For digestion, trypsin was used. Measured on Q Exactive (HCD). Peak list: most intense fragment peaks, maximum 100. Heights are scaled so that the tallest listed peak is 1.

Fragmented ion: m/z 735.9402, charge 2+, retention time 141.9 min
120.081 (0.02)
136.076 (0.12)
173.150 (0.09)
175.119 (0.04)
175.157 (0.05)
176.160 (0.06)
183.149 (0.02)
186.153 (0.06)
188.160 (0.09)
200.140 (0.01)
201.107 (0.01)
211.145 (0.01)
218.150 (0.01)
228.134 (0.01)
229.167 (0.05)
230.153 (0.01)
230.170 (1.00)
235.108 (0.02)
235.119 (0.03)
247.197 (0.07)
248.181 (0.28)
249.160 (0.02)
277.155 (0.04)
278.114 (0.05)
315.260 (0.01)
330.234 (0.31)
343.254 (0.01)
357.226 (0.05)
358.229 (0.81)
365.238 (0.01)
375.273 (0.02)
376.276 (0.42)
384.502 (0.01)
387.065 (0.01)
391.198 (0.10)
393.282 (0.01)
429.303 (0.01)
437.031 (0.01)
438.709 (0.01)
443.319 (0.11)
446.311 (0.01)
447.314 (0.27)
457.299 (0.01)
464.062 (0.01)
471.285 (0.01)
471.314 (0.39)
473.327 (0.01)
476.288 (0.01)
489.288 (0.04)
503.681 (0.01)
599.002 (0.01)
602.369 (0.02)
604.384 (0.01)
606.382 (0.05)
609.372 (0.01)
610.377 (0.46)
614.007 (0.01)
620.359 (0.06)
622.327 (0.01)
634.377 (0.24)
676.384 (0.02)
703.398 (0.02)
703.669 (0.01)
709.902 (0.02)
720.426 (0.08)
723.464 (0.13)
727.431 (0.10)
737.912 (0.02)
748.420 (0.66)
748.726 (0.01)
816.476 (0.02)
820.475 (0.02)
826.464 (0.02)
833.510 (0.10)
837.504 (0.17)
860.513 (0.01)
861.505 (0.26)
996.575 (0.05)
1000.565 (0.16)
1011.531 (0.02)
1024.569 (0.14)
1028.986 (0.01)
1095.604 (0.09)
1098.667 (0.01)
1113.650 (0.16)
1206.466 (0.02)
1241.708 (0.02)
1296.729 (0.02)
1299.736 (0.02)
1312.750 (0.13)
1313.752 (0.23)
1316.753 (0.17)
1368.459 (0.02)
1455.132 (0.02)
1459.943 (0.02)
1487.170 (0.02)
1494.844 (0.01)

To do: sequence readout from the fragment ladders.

Precursor record: m/z 735.9402 | charge 2+ | neutral mass 1469.866 Da.

y ions read from the C-terminal end; the starting point is water plus a proton (19.018):
y1 376.276: +357.258 = K(+229.16)
y2 447.314: +71.038 = A
y3 610.377: +163.063 = Y
y4 723.464: +113.087 = L/I
y5 837.504: +114.040 = N
y6 1000.565: +163.061 = Y
y7 1113.650: +113.085 = L/I
From the final y ion to the full peptide (MH+): 357.22 = Q with the terminal +229.16

The b series goes from the N-terminus, and its starting value is a proton (1.007):
b1 358.229: +357.222 = Q with the terminal +229.16
b2 471.314: +113.085 = L/I
b3 634.377: +163.063 = Y
b4 748.420: +114.043 = N
b5 861.505: +113.085 = L/I
b6 1024.569: +163.064 = Y
b7 1095.604: +71.035 = A
Step from the final b ion to the whole peptide (MH+ - H2O): 357.26 = K(+229.16)

matched_peptide = (tmt)-QLYNIYAK(tmt); calculated_mass = 1469.865 Da. Caveat: nothing in these steps tells L from I.

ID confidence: 0.99
Identified fragments: {"imm. Y": 136.076, "internal-NI-CO": 200.140, "internal-NI": 228.134, "tag ion": 230.170, "internal-YA": 235.108, "internal-LY-CO": 249.160, "internal-LY": 277.155, "internal-YN": 278.114, "a1": 330.234, "b1": 358.229, "y1": 376.276, "internal-LYN": 391.198, "y2-H2O": 429.303, "a2": 443.319, "y2": 447.314, "b2": 471.314, "a3": 606.382, "y3": 610.377, "b3": 634.377, "a4": 720.426, "y4": 723.464, "p-NH3++": 727.431, "b4": 748.420, "y5-NH3": 820.475, "a5": 833.510, "y5": 837.504, "b5": 861.505, "a6": 996.575, "y6": 1000.565, "b6": 1024.569, "b7": 1095.604, "y7": 1113.650}